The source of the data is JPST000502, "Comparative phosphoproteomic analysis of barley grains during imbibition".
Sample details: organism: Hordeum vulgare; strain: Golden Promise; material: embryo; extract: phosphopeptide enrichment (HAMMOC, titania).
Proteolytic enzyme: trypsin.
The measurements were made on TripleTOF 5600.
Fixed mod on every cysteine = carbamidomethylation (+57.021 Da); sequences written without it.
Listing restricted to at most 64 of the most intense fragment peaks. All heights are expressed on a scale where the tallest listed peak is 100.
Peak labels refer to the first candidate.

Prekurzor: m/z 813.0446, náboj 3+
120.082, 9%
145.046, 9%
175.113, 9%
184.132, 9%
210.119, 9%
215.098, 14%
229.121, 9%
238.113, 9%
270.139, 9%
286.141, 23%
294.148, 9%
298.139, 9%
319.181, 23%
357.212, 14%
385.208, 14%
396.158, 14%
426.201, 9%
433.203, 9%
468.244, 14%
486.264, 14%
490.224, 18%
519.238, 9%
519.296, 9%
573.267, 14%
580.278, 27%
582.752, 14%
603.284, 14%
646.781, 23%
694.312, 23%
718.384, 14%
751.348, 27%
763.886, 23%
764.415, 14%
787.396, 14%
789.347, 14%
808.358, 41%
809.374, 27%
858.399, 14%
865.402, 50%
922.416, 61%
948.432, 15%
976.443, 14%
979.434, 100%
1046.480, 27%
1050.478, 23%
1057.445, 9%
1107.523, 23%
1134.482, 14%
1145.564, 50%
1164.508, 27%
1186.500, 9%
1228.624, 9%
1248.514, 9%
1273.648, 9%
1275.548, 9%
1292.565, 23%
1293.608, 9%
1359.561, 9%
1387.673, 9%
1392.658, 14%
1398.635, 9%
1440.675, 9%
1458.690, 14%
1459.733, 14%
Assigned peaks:
y6	580.28
y9 +GGG	751.35
y10 +G	808.36
y11 +G	865.40
y11²⁺	433.20
y12 +G	922.42
y13 +G	979.43
y13²⁺	490.22
y14 +A	1050.48
y16 +GG	1164.51
y16²⁺	582.75
y17 +Q	1292.57
y17²⁺	646.78
y24²⁺	976.44
b3 +AVD	286.14
b4 +V	385.21
b5 +T	486.26
b11	1046.48
b12 +V	1145.56
b15 +QGG	1387.67
b16 +A	1458.69
y17-NH3	1275.55
b5-H2O	468.24
b16-H2O	1440.68
a4	357.21
immonium F	120.08
Assignment: AVDVTGPDGSFVQGGAGGGGGGGGGFGSR
Confidence in the match: good
Not ruled out: none
Modified residues: none | Calculated mass: 2436.1054 Da | Precursor mass error: +2.7 ppm | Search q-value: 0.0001 | Precursor neutral mass: 2436.112 Da | Stretches of unproven order: A1-D3, G6-F11, G24-R29